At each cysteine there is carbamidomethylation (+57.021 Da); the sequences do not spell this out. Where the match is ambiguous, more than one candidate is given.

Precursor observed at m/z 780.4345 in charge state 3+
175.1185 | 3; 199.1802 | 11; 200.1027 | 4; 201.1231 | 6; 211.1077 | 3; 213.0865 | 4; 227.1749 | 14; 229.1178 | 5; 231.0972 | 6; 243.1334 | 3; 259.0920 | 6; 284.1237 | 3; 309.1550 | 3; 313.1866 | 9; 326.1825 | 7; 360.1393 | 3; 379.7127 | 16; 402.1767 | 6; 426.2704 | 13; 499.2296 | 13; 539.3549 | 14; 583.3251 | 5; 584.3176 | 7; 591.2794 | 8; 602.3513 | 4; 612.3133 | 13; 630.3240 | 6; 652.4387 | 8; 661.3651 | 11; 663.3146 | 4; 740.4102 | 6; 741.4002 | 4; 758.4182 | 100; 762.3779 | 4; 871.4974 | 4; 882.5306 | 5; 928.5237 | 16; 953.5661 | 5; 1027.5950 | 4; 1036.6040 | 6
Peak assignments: 758.42 y(6)+, 928.52 y(8)+, 379.71 y(6)++, 227.17 b(2)+, 539.35 b(5)+, 499.23 int. PPNW[Trp->Kynurenin], 426.27 b(4)+, 612.31 int. PPNW[Trp->Kynurenin]I, 661.37 y(5)+, 199.18 a(2)+, 313.19 int. LAQ, 652.44 b(6)+, 201.12 int. EV-CO, 231.10 int. TE, 259.09 int. EE, 1036.60 b(10)-H2O+, 402.18 int. PNW[Trp->Kynurenin], 953.57 b(9)+, 882.53 b(8)+, 229.12 int. EV, 871.50 y(7)+, 213.09 int. TE-H2O, 1027.60 y(9)+, 200.10 int. AQ, 360.14 int. TEE, 211.11 int. EV-H2O, 309.16 int. PPN
Peptide candidates: {"ILAQIITEATEEVGIPPNW[Trp->Kynurenin]IK": "85%"}
PTMs: oxidation to kynurenine on W19
Chemical formula: C107H175N25O33
Calculated mass: 2338.2784 Da
Precursor error: +1.4 ppm
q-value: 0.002
Source protein: Gamma-glutamyl phosphate reductase (proA, A3DC22)
Protein positions: 155-175
Residues whose order the peaks leave open: A3-Q4, T7-E8, T10-E12, P17-K21

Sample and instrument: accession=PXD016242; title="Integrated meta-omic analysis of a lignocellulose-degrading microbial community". The proteins were cleaved with trypsin. Measured on Q Exactive (HCD).